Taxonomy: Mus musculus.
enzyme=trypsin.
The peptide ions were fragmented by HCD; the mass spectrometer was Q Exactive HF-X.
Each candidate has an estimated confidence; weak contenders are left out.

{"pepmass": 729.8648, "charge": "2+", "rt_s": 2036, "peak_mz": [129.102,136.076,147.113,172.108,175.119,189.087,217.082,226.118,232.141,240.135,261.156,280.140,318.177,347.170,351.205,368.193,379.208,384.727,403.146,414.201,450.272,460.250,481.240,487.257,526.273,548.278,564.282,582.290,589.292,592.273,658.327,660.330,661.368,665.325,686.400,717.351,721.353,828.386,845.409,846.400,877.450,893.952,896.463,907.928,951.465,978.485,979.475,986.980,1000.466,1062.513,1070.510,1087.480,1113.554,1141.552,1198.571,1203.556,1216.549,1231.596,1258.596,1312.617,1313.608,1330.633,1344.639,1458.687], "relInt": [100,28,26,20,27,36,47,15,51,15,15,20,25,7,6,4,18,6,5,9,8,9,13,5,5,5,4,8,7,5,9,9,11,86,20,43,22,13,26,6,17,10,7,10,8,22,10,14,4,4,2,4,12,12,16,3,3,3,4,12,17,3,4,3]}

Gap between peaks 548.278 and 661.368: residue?
That is a gap of 113.090, so it matches leucine or isoleucine (L/I) (residue mass 113.084).

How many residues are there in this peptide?
It has 12 residues.

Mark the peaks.
147.11	y1
261.16	y2
318.18	y3
481.24	y4
582.29	y5
1203.56	y10
548.28	b4
661.37	b5
877.45	b7
978.49	b8
1141.55	b9
1198.57	b10
1312.62	b11
129.10	y1-H2O
564.28	y5-H2O
347.17	y6-H2O^2
368.19	b3-NH3
1113.55	a9
721.35	parent-NH3^2
136.08	Y immonium

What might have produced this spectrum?
- VREYLSETYGNK, probability 0.99
Further peaks fit a co-eluting peptide: SEADAEKNLEEKQGAEIDGR, charge 3, m/z 730.35; its peaks: y1 175.12, b2 217.08, y2 232.14, b4 403.15, y4 460.25, y5 589.29, y6 660.33, y7 717.35, y8 845.41, y11 1231.60